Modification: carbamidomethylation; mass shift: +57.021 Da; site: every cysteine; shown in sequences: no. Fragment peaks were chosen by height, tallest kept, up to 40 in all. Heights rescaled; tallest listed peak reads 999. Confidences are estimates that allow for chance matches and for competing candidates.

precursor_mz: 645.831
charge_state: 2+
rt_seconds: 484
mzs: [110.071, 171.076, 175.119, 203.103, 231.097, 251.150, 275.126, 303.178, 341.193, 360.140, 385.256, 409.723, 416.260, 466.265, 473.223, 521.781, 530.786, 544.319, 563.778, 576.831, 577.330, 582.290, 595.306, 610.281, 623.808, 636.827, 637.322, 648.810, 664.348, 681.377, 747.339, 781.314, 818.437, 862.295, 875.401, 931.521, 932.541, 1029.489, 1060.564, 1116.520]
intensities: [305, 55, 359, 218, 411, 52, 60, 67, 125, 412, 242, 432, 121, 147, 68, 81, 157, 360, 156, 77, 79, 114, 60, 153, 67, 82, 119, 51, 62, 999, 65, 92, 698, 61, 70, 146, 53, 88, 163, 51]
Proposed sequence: TEEIHHQLQR
How sure: almost certain, 99%
Other contenders: n/a
Theoretical neutral mass: 1289.6476 Da
Intensity explained: 85%
Cleavages seen: 9 of 9
Measured neutral mass: 1289.647 Da
Order not shown by the fragments: none
Ion assignments: 110.07 [imm H], 175.12 [y1], 203.10 [a2], 231.10 [b2], 251.15 [internal-IH], 275.13 [internal-HH], 303.18 [y2], 341.19 [y5 2+], 360.14 [b3], 409.72 [y6 2+], 416.26 [y3], 466.27 [y7 2+], 473.22 [b4], 521.78 [y8-H2O 2+], 530.79 [y8 2+], 544.32 [y4], 582.29 [a5], 595.31 [y9 2+], 610.28 [b5], 636.83 [parent-H2O 2+], 637.32 [parent-NH3 2+], 664.35 [y5-NH3], 681.38 [y5], 747.34 [b6], 818.44 [y6], 875.40 [b7], 931.52 [y7], 1060.56 [y8]

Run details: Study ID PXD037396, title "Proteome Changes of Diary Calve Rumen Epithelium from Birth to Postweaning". The biological material was derived from Bos taurus. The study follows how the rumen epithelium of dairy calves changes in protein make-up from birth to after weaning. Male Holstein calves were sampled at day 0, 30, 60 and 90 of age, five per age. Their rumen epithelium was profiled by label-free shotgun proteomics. Digestion protease: trypsin. Recorded with HCD fragmentation (instrument: Q Exactive HF).